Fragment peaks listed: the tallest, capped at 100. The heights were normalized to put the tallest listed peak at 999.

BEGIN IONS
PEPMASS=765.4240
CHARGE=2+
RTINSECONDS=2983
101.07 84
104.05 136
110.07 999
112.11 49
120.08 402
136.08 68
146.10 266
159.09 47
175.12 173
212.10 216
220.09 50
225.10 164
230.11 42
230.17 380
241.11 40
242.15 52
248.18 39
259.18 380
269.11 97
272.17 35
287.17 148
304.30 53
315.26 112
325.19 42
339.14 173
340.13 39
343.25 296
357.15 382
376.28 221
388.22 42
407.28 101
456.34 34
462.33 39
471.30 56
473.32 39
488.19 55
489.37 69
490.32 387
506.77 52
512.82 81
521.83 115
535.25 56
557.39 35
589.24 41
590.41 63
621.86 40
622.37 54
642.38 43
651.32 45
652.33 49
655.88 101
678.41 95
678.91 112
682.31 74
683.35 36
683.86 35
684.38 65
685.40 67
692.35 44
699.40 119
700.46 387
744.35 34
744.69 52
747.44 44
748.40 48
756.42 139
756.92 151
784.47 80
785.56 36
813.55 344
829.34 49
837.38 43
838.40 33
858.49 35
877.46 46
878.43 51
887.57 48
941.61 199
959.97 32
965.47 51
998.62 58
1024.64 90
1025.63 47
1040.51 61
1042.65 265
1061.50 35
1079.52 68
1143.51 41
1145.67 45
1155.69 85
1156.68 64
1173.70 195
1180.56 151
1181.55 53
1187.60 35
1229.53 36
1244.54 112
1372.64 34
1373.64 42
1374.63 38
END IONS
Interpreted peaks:
* 220.09 = y2
* 357.15 = y3
* 488.19 = y4
* 589.24 = y5
* 1040.51 = y9
* 1187.60 = y10
* 343.25 = b1
* 490.32 = b2
* 700.46 = b4
* 813.55 = b5
* 941.61 = b6
* 1042.65 = b7
* 1173.70 = b8
* 655.88 = b9 2+
* 699.40 = b10 2+
* 339.14 = y3-H2O
* 340.13 = y3-NH3
* 1024.64 = b7-H2O
* 1025.63 = b7-NH3
* 1155.69 = b8-H2O
* 1156.68 = b8-NH3
* 315.26 = a1
* 462.33 = a2
* 756.42 = p-H2O 2+
* 756.92 = p-NH3 2+
* 212.10 = internal-QT-H2O
* 225.10 = internal-HS
* 230.11 = internal-QT
* 241.11 = internal-MH-CO
* 242.15 = internal-IQ
* 269.11 = internal-MH
* 684.38 = internal-PLIQTM
* 101.07 = imm Q
* 104.05 = imm M
* 110.07 = imm H
* 120.08 = imm F
* 230.17 = intact tag
Peptide matches:
1. [+229.1629]-LFPLIQTMHSN, probability 99%
Chemical formula: C67[13C]4H113N16[15N]O18S; Mass error: +3.9 ppm; Matched intensity: 60%; Backbone bonds with an ion: 9 of 10; Neutral mass: 1528.833 Da

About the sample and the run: Sampled organism(s): Rattus norvegicus. Recorded for this sample: material: adenohypophysis; multiplexed conditions: negative control and GnRH (gonadorelin) treated. Protease used: trypsin. Acquisition: HCD on Q Exactive HF.